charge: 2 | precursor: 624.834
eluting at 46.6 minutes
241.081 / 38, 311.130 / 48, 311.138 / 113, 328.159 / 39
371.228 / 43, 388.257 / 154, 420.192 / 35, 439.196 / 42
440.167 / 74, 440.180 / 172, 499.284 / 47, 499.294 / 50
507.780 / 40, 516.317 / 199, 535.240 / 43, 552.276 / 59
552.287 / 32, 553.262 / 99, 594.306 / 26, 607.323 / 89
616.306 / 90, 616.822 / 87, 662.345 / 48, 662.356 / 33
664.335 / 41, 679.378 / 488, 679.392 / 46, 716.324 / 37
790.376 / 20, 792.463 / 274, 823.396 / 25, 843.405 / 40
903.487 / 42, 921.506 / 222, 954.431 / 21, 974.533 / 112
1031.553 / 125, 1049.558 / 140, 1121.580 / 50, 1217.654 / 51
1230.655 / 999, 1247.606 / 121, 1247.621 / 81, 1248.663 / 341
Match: QAQELYQQLK [confident, 99%]
Explained intensity: 55%; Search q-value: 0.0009; Measured neutral mass: 1247.653 Da
Fragment assignments: [(679.378, "y5"), (1248.663, "precursor"), (792.463, "y6"), (921.506, "y7"), (516.317, "y4"), (440.180, "b4-NH3"), (388.257, "y3"), (1049.558, "y8"), (1031.553, "y8-H2O"), (311.138, "b3-NH3"), (553.262, "b5-NH3"), (552.276, "b5-H2O"), (499.284, "y4-NH3"), (371.228, "y3-NH3"), (903.487, "y7-H2O"), (439.196, "b4-H2O"), (843.405, "b7-H2O"), (328.159, "b3"), (716.324, "b6-NH3"), (662.356, "y5-NH3"), (552.287, "y9-NH3^2")]

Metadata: Protein digestion was performed with trypsin. Acquired on timsTOF HT.